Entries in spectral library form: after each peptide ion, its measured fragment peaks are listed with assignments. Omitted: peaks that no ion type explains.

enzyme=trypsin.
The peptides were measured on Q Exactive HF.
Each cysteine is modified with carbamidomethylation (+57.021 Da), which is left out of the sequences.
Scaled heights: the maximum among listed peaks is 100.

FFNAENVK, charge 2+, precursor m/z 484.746
87.056	1	N immonium
120.081	100	F immonium
129.102	2	y1-H2O
147.113	4	y1
186.088	3	NA internal
244.093	1	EN internal
246.183	2	y2
262.119	2	FN internal
267.150	32	a2
295.144	4	b2
315.130	4	NAE internal
343.200	1	y3-NH3
360.225	5	y3
429.174	5	NAEN internal
471.261	1	y4-H2O
489.267	4	y4
560.304	7	y5
657.320	3	y6-NH3
674.348	20	y6
821.418	5	y7
Match confidence: high

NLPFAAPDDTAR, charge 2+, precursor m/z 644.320
120.081	11	F immonium
175.118	7	y1
200.140	77	a2
217.134	51	PF-CO internal
228.134	9	b2
245.128	45	PF internal
290.149	6	FAA internal
316.165	47	PFA internal
347.204	12	y3
387.202	25	PFAA internal
462.230	11	y4
530.757	27	y10++
674.310	100	y6
745.350	41	y7
816.388	73	y8
963.442	39	y9
1060.500	60	y10
Match confidence: high

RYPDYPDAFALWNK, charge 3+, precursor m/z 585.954
129.102	43	y1-H2O
136.075	65	Y immonium
147.113	15	y1
159.077	11	DA-CO internal
159.091	13	W immonium
187.072	10	DA internal
213.088	35	PD internal
261.156	15	y2
447.234	15	y3
532.252	100	b4
560.315	12	y4
631.356	17	y5
695.319	64	b5
849.460	10	y7
907.391	32	b7
978.422	15	b8
Match confidence: high